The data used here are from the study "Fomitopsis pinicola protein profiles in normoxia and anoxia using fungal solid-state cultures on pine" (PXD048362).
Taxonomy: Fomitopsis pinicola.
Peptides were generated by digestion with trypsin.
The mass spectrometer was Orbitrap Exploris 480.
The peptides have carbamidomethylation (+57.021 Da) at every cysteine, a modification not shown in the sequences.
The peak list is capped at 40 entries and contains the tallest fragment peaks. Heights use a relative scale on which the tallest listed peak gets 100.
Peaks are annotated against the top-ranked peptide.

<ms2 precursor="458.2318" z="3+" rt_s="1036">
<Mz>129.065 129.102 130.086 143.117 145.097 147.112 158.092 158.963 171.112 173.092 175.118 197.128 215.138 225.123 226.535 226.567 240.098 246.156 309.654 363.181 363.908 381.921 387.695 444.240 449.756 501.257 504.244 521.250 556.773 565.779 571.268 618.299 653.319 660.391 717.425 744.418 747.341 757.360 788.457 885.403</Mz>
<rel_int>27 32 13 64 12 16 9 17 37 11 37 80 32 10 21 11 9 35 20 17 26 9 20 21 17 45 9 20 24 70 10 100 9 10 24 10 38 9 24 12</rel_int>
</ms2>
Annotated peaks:
565.78 → y9++
501.26 → y8++
175.12 → y1
246.16 → y2
215.14 → a2
556.77 → y9-H2O++
444.24 → y7++
387.70 → y6++
225.12 → b2-H2O
504.24 → y4
158.09 → y1-NH3
757.36 → y6-NH3
Leading candidate: EIENIRNEEAR [almost certain]
Modified residues: none
Chemical formula: C55H93N19O22
Mass error: -0.5 ppm
Matched intensity: 32%
Bonds covered: 7 of 10
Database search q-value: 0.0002
Neutral mass: 1371.674 Da
Further peaks fit a co-eluting peptide: AVEPSAGMR (2+, m/z 459.23): b2 171.11, y3 363.18, y5 521.25, y6 618.30, y7 747.34